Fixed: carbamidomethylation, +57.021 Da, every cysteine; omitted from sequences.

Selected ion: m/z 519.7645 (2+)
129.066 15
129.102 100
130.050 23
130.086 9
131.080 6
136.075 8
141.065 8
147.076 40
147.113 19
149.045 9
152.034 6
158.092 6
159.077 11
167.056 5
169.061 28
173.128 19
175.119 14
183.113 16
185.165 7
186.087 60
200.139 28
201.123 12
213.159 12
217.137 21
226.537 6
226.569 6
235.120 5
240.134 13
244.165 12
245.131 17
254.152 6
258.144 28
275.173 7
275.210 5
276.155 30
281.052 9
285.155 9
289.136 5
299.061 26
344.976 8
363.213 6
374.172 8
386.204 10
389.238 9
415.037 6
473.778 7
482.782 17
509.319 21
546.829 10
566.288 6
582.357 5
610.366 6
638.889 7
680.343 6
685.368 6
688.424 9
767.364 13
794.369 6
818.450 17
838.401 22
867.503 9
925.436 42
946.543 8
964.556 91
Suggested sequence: ISASNYQQK
Estimated probability: 99%
Mods: none | Share of listed intensity explained: 33% | Cleavages seen: 7 of 8 | Organism: Fervidobacterium pennivorans | Precursor neutral mass: 1037.514 Da | Stretches of unproven order: Y6-Q7
Peaks accounted for:
y1-H2O+	129.102
y8+	925.436
y2-NH3+	258.144
y7+	838.401
y1+	147.113
a2+	173.128
b2-H2O+	183.113
y6+	767.364
b2+	201.123
a3+	244.165
y3-NH3+	386.204
y1-NH3+	130.086
Imm-Y	136.075
y2+	275.173
y4+	566.288
b3-H2O+	254.152
y5+	680.343

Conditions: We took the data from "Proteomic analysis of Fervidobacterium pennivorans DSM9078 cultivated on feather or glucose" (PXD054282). Sample: Fervidobacterium pennivorans DSM 9078. The sample: strain: DSM 9078; genome: CP003260. Digestion of the proteins employed trypsin. Tandem mass spectra were obtained on Orbitrap Exploris 480.